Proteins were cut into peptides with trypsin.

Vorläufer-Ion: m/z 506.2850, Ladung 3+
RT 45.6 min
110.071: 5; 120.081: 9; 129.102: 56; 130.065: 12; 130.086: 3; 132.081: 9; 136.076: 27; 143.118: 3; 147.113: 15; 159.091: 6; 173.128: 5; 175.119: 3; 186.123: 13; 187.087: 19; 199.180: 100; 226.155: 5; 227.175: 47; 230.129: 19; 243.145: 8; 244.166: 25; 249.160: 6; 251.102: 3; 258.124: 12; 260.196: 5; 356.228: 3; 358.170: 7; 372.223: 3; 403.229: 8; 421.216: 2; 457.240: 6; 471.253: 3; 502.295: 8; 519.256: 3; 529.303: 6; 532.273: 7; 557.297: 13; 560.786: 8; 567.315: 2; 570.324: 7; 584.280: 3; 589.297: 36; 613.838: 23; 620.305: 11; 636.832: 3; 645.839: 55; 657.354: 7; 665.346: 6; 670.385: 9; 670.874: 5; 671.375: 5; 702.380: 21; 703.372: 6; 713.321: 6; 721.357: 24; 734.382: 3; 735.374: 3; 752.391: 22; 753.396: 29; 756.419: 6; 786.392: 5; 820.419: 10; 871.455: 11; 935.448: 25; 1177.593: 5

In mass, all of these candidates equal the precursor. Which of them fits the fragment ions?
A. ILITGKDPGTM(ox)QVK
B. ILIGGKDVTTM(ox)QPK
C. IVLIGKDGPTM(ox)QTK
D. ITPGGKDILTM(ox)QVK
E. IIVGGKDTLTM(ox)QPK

Option B, ILIGGKDVTTM(ox)QPK. The counts of b and y ions that match are 6 for A, 15 for B, 3 for C, 2 for D and 8 for E.

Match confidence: 0.99
Matched peaks: 199.180 (a2) | 129.102 (y1-H2O) | 645.839 (y12++) | 227.175 (b2) | 589.297 (y11++) | 244.166 (y2) | 935.448 (y8) | 721.357 (y6) | 613.838 (y12-CH4SO++) | 702.380 (y13++) | 147.113 (y1) | 186.123 (internal-GK) | 557.297 (y11-CH4SO++) | 620.305 (y5) | 871.455 (y8-CH4SO) | 820.419 (y7) | 670.385 (y13-CH4SO++) | 243.145 (internal-GGK) | 560.786 (y10++) | 358.170 (internal-GGKD) | 657.354 (y6-CH4SO) | 532.273 (y9++) | 756.419 (y7-CH4SO) | 226.155 (y2-H2O) | 1177.593 (y11) | 130.086 (y1-NH3) | 519.256 (y4) | 636.832 (y12-H2O++) | 372.223 (y3) | 356.228 (internal-IGGK)